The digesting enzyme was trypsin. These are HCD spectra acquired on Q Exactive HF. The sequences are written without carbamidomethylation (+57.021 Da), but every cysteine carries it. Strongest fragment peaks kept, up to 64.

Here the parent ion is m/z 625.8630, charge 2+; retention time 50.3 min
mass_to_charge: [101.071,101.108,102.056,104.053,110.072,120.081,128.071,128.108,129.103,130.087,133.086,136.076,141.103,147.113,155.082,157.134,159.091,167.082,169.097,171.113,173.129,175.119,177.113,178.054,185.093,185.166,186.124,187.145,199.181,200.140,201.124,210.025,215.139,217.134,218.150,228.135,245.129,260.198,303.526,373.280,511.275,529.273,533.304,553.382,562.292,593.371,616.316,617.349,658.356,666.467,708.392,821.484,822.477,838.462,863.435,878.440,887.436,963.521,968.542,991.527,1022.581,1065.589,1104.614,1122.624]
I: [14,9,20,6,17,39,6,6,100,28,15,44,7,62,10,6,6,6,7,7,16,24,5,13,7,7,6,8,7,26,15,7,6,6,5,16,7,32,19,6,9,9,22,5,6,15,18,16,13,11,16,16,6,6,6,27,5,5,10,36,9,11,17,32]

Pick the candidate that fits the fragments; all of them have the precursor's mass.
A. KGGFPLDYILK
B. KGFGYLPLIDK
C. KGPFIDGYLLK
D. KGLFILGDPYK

Option C.

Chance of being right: 99%
Peaks accounted for: 147.113 y1 +K; 260.198 y2 +L; 373.280 y3 +L; 593.371 y5 +GY; 708.392 y6 +D; 821.484 y7 +I; 968.542 y8 +F; 1065.589 y9 +P; 533.304 y9 2+; 1122.624 y10 +G; 186.124 b2 +KG; 658.356 b6; 878.440 b8 +GY; 991.527 b9 +L; 1104.614 b10 +L; 129.103 y1-H2O; 130.087 y1-NH3; 169.097 b2-NH3; 101.108 a1; 617.349 precursor-NH3 2+; 155.082 int. GP; 217.134 int. PF-CO; 245.129 int. PF; 120.081 imm F; 136.076 imm Y